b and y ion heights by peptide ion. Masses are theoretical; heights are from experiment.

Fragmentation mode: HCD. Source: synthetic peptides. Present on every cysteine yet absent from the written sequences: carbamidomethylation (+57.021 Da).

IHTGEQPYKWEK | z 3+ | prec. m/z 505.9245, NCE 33
147.113 <62> [y1+]
251.150 <98> [b2+]
269.635 <6> [b5++]
276.155 <14> [y2+]
352.198 <16> [b3+]
409.219 <11> [b4+]
425.727 <32> [y6++]
462.235 <100> [y3+]
538.262 <25> [b5+]
582.788 <11> [y9++]
590.330 <31> [y4+]
633.312 <62> [y10++]
666.321 <24> [b6+]
701.841 <19> [y11++]
753.393 <22> [y5+]
850.446 <89> [y6+]
1164.568 <6> [y9+]

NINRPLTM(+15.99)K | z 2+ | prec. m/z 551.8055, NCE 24
147.113 <30> [y1+]
228.134 <37> [b2+]
294.148 <33> [y2+]
395.196 <23> [y3+]
438.242 <23> [y7++]
478.753 <8> [b8++]
494.784 <28> [y8++]
498.278 <44> [b4+]
605.333 <38> [y5+]
708.415 <37> [b6+]
761.434 <14> [y6+]
809.463 <43> [b7+]
875.477 <100> [y7+]
956.498 <46> [b8+]

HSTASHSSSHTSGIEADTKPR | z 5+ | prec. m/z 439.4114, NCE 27
175.119 <8> [y1+]
200.637 <2> [y3++]
225.098 <10> [b2+]
251.161 <94> [y4++]
272.172 <100> [y2+]
308.674 <2> [y5++]
311.141 <11> [b6++]
340.481 <8> [b10+++]
344.193 <12> [y6++]
354.657 <5> [b7++]
374.164 <5> [b11+++]
398.173 <2> [b8++]
400.267 <12> [y3+]
403.174 <2> [b12+++]
408.714 <7> [y7++]
422.182 <14> [b13+++]
441.689 <4> [b9++]
459.876 <6> [b14+++]
465.256 <4> [y8++]
484.215 <12> [b5+]
493.767 <19> [y9++]
495.915 <4> [y14+++]
501.314 <21> [y4+]
502.890 <16> [b15+++]
510.218 <12> [b10++]
524.925 <14> [y15+++]
526.569 <5> [b16+++]
537.283 <25> [y10++]
560.742 <2> [b11++]
564.912 <12> [b17+++]
570.612 <2> [y16+++]
587.807 <9> [y11++]
616.341 <15> [y5+]
621.274 <2> [b6+]
632.769 <19> [b13++]
687.378 <15> [y6+]
689.311 <10> [b14++]
753.832 <11> [b15++]
816.421 <16> [y7+]
846.864 <1> [b17++]
882.370 <3> [b9+]

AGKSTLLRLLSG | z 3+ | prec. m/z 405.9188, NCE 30
129.066 <7> [b2+]
163.071 <86> [y2+]
257.161 <15> [b3+]
344.193 <12> [b4+]
414.259 <100> [b8++]
445.241 <20> [b5+]
470.801 <62> [b9++]
527.343 <26> [b10++]
545.341 <30> [y5+]
558.325 <13> [b6+]
658.425 <56> [y6+]
827.510 <11> [b8+]
940.594 <12> [b9+]

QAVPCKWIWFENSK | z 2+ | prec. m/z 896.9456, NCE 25
147.113 <3> [y1+]
200.103 <42> [b2+]
234.145 <8> [y2+]
299.171 <81> [b3+]
348.188 <14> [y3+]
477.230 <11> [y4+]
624.299 <17> [y5+]
747.864 <100> [y11++]
797.398 <22> [y12++]
810.378 <25> [y6+]
832.916 <3> [y13++]
870.429 <3> [b7+]
923.462 <11> [y7+]
983.513 <11> [b8+]
1109.542 <17> [y8+]
1169.592 <3> [b9+]
1237.636 <6> [y9+]
1397.667 <3> [y10+]
1445.703 <3> [b11+]
1494.720 <81> [y11+]

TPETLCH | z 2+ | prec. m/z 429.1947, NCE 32
156.077 <89> [y1+]
199.108 <50> [b2+]
316.107 <71> [y2+]
328.150 <22> [b3+]
378.671 <100> [y6++]
429.191 <22> [y3+]
530.239 <56> [y4+]
659.282 <49> [y5+]
756.334 <17> [y6+]